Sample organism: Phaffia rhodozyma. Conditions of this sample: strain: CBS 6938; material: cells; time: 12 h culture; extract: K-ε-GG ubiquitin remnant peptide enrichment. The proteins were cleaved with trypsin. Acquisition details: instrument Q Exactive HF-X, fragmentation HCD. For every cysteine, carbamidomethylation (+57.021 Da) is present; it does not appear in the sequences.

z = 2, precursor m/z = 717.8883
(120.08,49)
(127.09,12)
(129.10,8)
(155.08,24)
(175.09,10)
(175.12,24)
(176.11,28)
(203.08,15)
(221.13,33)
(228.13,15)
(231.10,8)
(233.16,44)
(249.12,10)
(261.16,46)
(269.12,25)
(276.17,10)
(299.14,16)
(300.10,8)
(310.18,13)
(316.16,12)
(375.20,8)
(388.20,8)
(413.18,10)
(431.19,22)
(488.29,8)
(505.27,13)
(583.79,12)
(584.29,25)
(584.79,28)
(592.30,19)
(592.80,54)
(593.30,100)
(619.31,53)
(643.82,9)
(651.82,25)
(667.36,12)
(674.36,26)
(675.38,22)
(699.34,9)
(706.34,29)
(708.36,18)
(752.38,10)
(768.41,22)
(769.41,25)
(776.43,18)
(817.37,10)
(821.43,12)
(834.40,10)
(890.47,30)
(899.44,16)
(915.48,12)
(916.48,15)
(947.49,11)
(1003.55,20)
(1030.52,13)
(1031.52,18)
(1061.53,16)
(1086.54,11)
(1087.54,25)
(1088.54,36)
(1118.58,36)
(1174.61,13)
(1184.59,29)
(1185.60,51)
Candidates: {"IFLNLQSPPDYK": "very high"}
PTMs: none
Formula: C68H103N15O19
Calculated monoisotopic mass: 1433.7555 Da
Precursor mass error: +4.6 ppm
Explained intensity: 23%
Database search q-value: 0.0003
From protein: Phenylalanine--tRNA ligase beta subunit (A0A0F7SK82)
Measured neutral mass: 1433.762 Da
Order not fixed by the main ion series: I1-F2, P8-D10, Y11-K12
Peak identities:
(120.08,49) (F immonium)
(127.09,12) (?)
(129.10,8) (y1-H2O+)
(155.08,24) (?)
(175.09,10) (?)
(175.12,24) (?)
(176.11,28) (?)
(203.08,15) (?)
(221.13,33) (?)
(228.13,15) (?)
(231.10,8) (?)
(233.16,44) (a2+)
(249.12,10) (?)
(261.16,46) (b2+)
(269.12,25) (?)
(276.17,10) (?)
(299.14,16) (?)
(300.10,8) (?)
(310.18,13) (y2+)
(316.16,12) (?)
(375.20,8) (FLN internal)
(388.20,8) (?)
(413.18,10) (?)
(431.19,22) (?)
(488.29,8) (b4+)
(505.27,13) (?)
(583.79,12) (?)
(584.29,25) (?)
(584.79,28) (?)
(592.30,19) (?)
(592.80,54) (?)
(593.30,100) (?)
(619.31,53) (y5+)
(643.82,9) (?)
(651.82,25) (?)
(667.36,12) (?)
(674.36,26) (?)
(675.38,22) (?)
(699.34,9) (?)
(706.34,29) (y6+)
(708.36,18) (?)
(752.38,10) (?)
(768.41,22) (?)
(769.41,25) (?)
(776.43,18) (?)
(817.37,10) (y7-NH3+)
(821.43,12) (?)
(834.40,10) (y7+)
(890.47,30) (?)
(899.44,16) (?)
(915.48,12) (?)
(916.48,15) (?)
(947.49,11) (y8+)
(1003.55,20) (?)
(1030.52,13) (?)
(1031.52,18) (?)
(1061.53,16) (y9+)
(1086.54,11) (?)
(1087.54,25) (?)
(1088.54,36) (?)
(1118.58,36) (?)
(1174.61,13) (y10+)
(1184.59,29) (?)
(1185.60,51) (?)